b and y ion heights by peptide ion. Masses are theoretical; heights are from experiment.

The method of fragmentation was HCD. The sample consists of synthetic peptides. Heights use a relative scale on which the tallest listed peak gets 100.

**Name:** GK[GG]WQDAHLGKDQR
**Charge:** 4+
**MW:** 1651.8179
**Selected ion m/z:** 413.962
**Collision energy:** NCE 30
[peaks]
- 303.18 ... 100 <y2>
- 603.32 ... 52 <y5>
- 520.27 ... 46 <y9 2+>
- 308.84 ... 30 <y8 3+>
- 584.30 ... 30 <y10 2+>
- 716.40 ... 26 <y6>
- 427.24 ... 24 <y7 2+>
- 462.75 ... 21 <y8 2+>
- 677.34 ... 21 <y11 2+>
- 285.16 ... 18 <y7 3+>
- 358.71 ... 18 <y6 2+>
- 418.20 ... 15 <y3>
- 451.89 ... 15 <y11 3+>
- 300.17 ... 13 <b2>
- 302.16 ... 7 <y5 2+>
- 175.12 ... 6 <y1>
- 486.25 ... 5 <b3>
- 546.30 ... 5 <y4>
- 853.46 ... 5 <y7>
- 347.18 ... 3 <y9 3+>
- 1039.53 ... 3 <y9>
- 273.65 ... 2 <y4 2+>
- 924.50 ... 2 <y8>
- 243.63 ... 1 <b3 2+>
- 389.87 ... 1 <y10 3+>
- 532.61 ... 1 <y12 3+>

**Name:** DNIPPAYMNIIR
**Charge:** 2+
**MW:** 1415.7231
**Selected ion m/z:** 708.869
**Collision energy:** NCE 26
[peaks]
- 537.79 ... 100 <y9 2+>
- 1074.58 ... 29 <y9>
- 230.08 ... 20 <b2>
- 977.52 ... 9 <y8>
- 343.16 ... 4 <b3>
- 489.27 ... 4 <y8 2+>
- 594.33 ... 2 <y10 2+>
- 175.12 ... 1 <y1>
- 646.37 ... 1 <y5>
- 809.43 ... 1 <y6>

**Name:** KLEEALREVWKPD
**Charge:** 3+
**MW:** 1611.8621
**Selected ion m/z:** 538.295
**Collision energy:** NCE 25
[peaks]
- 742.89 ... 100 <y12 2+>
- 231.10 ... 83 <y2>
- 686.35 ... 67 <y11 2+>
- 691.89 ... 65 <b11 2+>
- 627.85 ... 14 <b10 2+>
- 621.83 ... 12 <y10 2+>
- 242.19 ... 9 <b2>
- 534.81 ... 7 <b9 2+>
- 557.31 ... 7 <y9 2+>
- 1254.68 ... 6 <b10>
- 359.19 ... 5 <y3>
- 134.04 ... 4 <y1>
- 521.79 ... 4 <y8 2+>
- 545.27 ... 4 <y4>
- 371.23 ... 3 <b3>
- 420.75 ... 3 <b7 2+>
- 485.27 ... 3 <b8 2+>
- 684.39 ... 2 <b6>

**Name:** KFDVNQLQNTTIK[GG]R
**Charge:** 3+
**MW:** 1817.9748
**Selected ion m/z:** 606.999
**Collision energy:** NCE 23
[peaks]
- 846.48 ... 100 <y6>
- 631.39 ... 75 <y4>
- 732.37 ... 54 <b6>
- 594.80 ... 41 <b10 2+>
- 530.34 ... 40 <y3>
- 974.54 ... 40 <y7>
- 845.45 ... 39 <b7>
- 366.69 ... 34 <b6 2+>
- 423.23 ... 26 <b7 2+>
- 417.26 ... 24 <y2>
- 423.74 ... 23 <y6 2+>
- 487.77 ... 22 <y7 2+>
- 490.27 ... 18 <b4>
- 973.51 ... 18 <b8>
- 544.28 ... 17 <b9 2+>
- 487.26 ... 16 <b8 2+>
- 175.12 ... 14 <y1>
- 604.31 ... 13 <b5>
- 845.95 ... 11 <y13 2+>
- 316.20 ... 7 <y4 2+>
- 665.37 ... 7 <y10 2+>
- 1087.55 ... 7 <b9>
- 391.20 ... 6 <b3>
- 772.41 ... 5 <y12 2+>
- 276.17 ... 4 <b2>
- 302.66 ... 4 <b5 2+>
- 822.94 ... 4 <b13 2+>
- 645.33 ... 3 <b11 2+>
- 714.90 ... 3 <y11 2+>
- 265.67 ... 2 <y3 2+>
- 608.34 ... 2 <y9 2+>
- 1188.60 ... 1 <b10>

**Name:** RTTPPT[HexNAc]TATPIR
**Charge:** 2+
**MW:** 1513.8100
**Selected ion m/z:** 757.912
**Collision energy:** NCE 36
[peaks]
- 175.12 ... 100 <y1>
- 1156.62 ... 44 <y9>
- 1358.72 ... 33 <y11>
- 1340.71 ... 27 <b11>
- 359.20 ... 17 <b3>
- 385.26 ... 13 <y3>
- 1257.67 ... 12 <y10>
- 578.81 ... 9 <y9 2+>
- 1130.57 ... 6 <b9>
- 486.30 ... 4 <y4>

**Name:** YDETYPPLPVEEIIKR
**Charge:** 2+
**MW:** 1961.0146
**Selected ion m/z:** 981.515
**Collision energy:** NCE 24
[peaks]
- 645.89 ... 100 <y11 2+>
- 1290.78 ... 84 <y11>
- 672.25 ... 11 <b5>
- 842.47 ... 11 <y14 2+>
- 509.19 ... 10 <b4>
- 983.59 ... 10 <y8>
- 1193.73 ... 10 <y10>
- 727.42 ... 7 <y12 2+>
- 408.14 ... 4 <b3>
- 777.95 ... 3 <y13 2+>
- 979.44 ... 3 <b8>
- 1453.84 ... 3 <y12>
- 175.12 ... 2 <y1>
- 769.30 ... 2 <b6>
- 279.10 ... 1 <b2>
- 303.21 ... 1 <y2>
- 899.98 ... 1 <y15 2+>

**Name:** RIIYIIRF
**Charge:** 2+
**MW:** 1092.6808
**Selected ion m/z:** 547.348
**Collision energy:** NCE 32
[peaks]
- 659.42 ... 100 <b5>
- 464.81 ... 76 <b7 2+>
- 824.50 ... 65 <y6>
- 772.51 ... 61 <b6>
- 937.59 ... 49 <y7>
- 711.42 ... 32 <y5>
- 546.34 ... 31 <b4>
- 383.28 ... 12 <b3>
- 166.09 ... 11 <y1>
- 435.27 ... 10 <y3>
- 548.36 ... 9 <y4>

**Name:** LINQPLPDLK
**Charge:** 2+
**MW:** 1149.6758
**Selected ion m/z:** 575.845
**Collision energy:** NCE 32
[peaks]
- 682.41 ... 100 <y6>
- 472.28 ... 68 <y4>
- 924.51 ... 42 <y8>
- 227.18 ... 29 <b2>
- 260.20 ... 28 <y2>
- 341.22 ... 13 <b3>
- 147.11 ... 6 <y1>
- 585.36 ... 6 <y5>
- 469.28 ... 5 <b4>
- 341.71 ... 3 <y6 2+>
- 375.22 ... 3 <y3>
- 566.33 ... 2 <b5>
- 810.47 ... 2 <y7>
- 462.76 ... 1 <y8 2+>
- 679.41 ... 1 <b6>

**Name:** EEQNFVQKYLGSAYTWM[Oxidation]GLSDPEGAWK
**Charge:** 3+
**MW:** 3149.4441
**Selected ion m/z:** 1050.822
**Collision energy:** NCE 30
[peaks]
- 687.35 ... 100 <y6>
- 1059.51 ... 63 <y10>
- 889.41 ... 45 <y8>
- 333.19 ... 25 <y2>
- 1206.55 ... 25 <y11>
- 461.25 ... 21 <y4>
- 747.33 ... 15 <b6>
- 802.37 ... 15 <y7>
- 1279.63 ... 15 <b10>
- 648.26 ... 12 <b5>
- 1003.48 ... 12 <b8>
- 1392.63 ... 12 <y12>
- 147.11 ... 11 <y1>
- 1002.49 ... 11 <y9>
- 1166.55 ... 9 <b9>
- 875.39 ... 8 <b7>
- 1494.72 ... 8 <b13>
- 1493.67 ... 7 <y13>
- 696.82 ... 5 <y12 2+>
- 404.23 ... 3 <y3>
- 387.15 ... 2 <b3>
- 583.78 ... 2 <b9 2+>
- 712.35 ... 2 <b12 2+>

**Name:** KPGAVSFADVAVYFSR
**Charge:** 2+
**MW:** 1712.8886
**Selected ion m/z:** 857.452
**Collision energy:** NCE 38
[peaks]
- 1261.62 ... 100 <y11>
- 841.46 ... 94 <y7>
- 175.12 ... 56 <y1>
- 1027.52 ... 47 <y9>
- 1174.59 ... 42 <y10>
- 1488.75 ... 39 <y14>
- 956.48 ... 34 <y8>
- 1585.80 ... 34 <y15>
- 226.15 ... 30 <b2>
- 1360.69 ... 29 <y12>
- 572.28 ... 25 <y4>
- 742.39 ... 23 <y6>
- 1431.73 ... 17 <y13>
- 409.22 ... 14 <y3>
- 283.18 ... 13 <b3>
- 354.21 ... 13 <b4>
- 262.15 ... 12 <y2>
- 873.45 ... 12 <b9>
- 671.35 ... 10 <y5>
- 653.35 ... 9 <b13 2+>

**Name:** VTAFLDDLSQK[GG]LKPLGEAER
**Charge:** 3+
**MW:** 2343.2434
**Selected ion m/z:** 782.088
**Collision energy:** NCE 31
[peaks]
- 906.98 ... 100 <y15 2+>
- 963.52 ... 89 <y16 2+>
- 1072.57 ... 61 <y18 2+>
- 771.40 ... 56 <y7>
- 1037.05 ... 53 <y17 2+>
- 849.46 ... 34 <y14 2+>
- 735.41 ... 26 <y12 2+>
- 791.95 ... 23 <y13 2+>
- 201.12 ... 18 <b2>
- 899.49 ... 15 <y8>
- 1123.09 ... 13 <y19 2+>
- 272.16 ... 7 <b3>
- 419.23 ... 7 <b4>
- 1012.58 ... 7 <y9>
- 175.12 ... 6 <y1>
- 386.20 ... 5 <y7 2+>
- 627.86 ... 5 <y10 2+>
- 691.89 ... 5 <y11 2+>
- 450.25 ... 4 <y8 2+>
- 561.26 ... 4 <y5>
- 375.20 ... 3 <y3>
- 532.31 ... 3 <b5>
- 674.35 ... 3 <y6>
- 1254.72 ... 3 <y10>
- 647.34 ... 1 <b6>

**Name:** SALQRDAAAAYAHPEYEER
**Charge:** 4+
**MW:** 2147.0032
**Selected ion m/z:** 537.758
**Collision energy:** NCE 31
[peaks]
- 822.36 ... 100 <y6>
- 663.99 ... 75 <y17 3+>
- 626.29 ... 27 <y16 3+>
- 632.78 ... 24 <y10 2+>
- 668.30 ... 24 <y11 2+>
- 159.08 ... 22 <b2>
- 597.26 ... 20 <y9 2+>
- 480.21 ... 17 <y7 2+>
- 411.69 ... 14 <y6 2+>
- 304.16 ... 13 <y2>
- 687.66 ... 13 <y18 3+>
- 959.42 ... 12 <y7>
- 742.38 ... 11 <b7>
- 175.12 ... 10 <y1>
- 596.27 ... 9 <y4>
- 703.82 ... 9 <y12 2+>
- 813.42 ... 9 <b8>
- 515.73 ... 7 <y8 2+>
- 671.35 ... 7 <b6>
- 1030.46 ... 6 <y8>
- 583.60 ... 5 <y15 3+>
- 725.31 ... 4 <y5>
- 272.16 ... 3 <b3>
- 336.18 ... 3 <b6 2+>
- 371.70 ... 3 <b7 2+>
- 658.64 ... 3 <b18 3+>
- 407.21 ... 2 <b8 2+>
- 278.66 ... 1 <b5 2+>
- 556.32 ... 1 <b5>
- 739.34 ... 1 <y13 2+>
- 884.46 ... 1 <b9>
- 955.50 ... 1 <b10>

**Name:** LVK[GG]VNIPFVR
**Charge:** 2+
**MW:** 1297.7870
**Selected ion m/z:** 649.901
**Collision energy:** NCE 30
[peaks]
- 844.50 ... 100 <y7>
- 518.31 ... 89 <y4>
- 745.44 ... 84 <y6>
- 543.82 ... 66 <y8 2+>
- 1086.64 ... 52 <y8>
- 455.30 ... 32 <b3>
- 593.36 ... 23 <y9 2+>
- 631.39 ... 16 <y5>
- 781.49 ... 12 <b6>
- 175.12 ... 11 <y1>
- 213.16 ... 11 <b2>
- 554.37 ... 11 <b4>
- 668.41 ... 6 <b5>
- 421.26 ... 3 <y3>
- 1185.71 ... 3 <y9>
- 274.19 ... 2 <y2>
- 1124.68 ... 2 <b9>

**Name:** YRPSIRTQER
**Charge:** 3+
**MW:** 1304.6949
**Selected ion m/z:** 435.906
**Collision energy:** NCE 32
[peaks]
- 493.77 ... 100 <y8 2+>
- 175.12 ... 19 <y1>
- 533.27 ... 17 <y4>
- 320.17 ... 14 <b2>
- 504.26 ... 11 <b4>
- 566.30 ... 11 <b9 2+>
- 432.22 ... 8 <y3>
- 387.22 ... 6 <b6 2+>
- 445.25 ... 6 <y7 2+>
- 501.78 ... 6 <b8 2+>
- 617.34 ... 3 <b5>